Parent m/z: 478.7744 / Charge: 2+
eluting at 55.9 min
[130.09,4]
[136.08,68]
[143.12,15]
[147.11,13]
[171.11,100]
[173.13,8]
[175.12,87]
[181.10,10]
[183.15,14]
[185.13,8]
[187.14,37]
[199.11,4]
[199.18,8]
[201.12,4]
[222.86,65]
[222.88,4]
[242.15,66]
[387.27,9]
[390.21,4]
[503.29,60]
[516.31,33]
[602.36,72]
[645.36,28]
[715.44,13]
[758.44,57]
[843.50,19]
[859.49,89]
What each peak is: 175.12 (y1); 387.27 (y3); 516.31 (y4); 645.36 (y5); 758.44 (y6); 859.49 (y7); 199.11 (b2); 181.10 (b2-18); 171.11 (a2)
Match: PTIQ(+0.98)Q(+0.98)LVR, firm
Elemental formula: C42H73N11O14 | Error: +0.4 ppm | Matched intensity: 46% | Cleavages seen: 6 of 7 | Measured neutral mass: 955.534 Da

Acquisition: For digestion, trypsin was used. Recorded on Q Exactive.